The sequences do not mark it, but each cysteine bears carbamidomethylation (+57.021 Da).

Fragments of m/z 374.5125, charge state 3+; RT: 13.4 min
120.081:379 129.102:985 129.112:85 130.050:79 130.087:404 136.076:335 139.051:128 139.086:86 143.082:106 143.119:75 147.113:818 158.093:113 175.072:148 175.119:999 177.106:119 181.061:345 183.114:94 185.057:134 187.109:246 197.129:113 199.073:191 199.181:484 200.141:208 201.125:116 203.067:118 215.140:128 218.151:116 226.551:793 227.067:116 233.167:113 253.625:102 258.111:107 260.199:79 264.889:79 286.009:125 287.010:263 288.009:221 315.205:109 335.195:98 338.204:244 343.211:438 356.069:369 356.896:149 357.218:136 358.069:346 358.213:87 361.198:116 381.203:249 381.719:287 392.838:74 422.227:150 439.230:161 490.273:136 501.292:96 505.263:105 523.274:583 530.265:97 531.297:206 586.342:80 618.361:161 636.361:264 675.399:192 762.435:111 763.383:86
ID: EDDSGFRPAK
Probability correct: 0.99
Elemental formula: C47H72N14O18
Matched intensity: 31%
Neutral mass: 1120.516 Da
Stretches of unproven order: E1-D2, G5-R7
Peak assignments: 147.113 y1 | 218.151 y2 | 315.205 y3 | 675.399 y6 | 338.204 y6^2+ | 762.435 y7 | 381.719 y7^2+ | 439.230 y8^2+ | 129.102 y1-18 | 130.087 y1-17 | 200.141 y2-18 | 201.125 y2-17 | 227.067 b2-18 | 361.198 internal GFR | 120.081 imm(F)

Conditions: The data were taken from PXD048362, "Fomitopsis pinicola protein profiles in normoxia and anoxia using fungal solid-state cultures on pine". The sample analysed here came from Fomitopsis pinicola. Proteins were subjected to digestion with trypsin. Instrument | Orbitrap Exploris 480.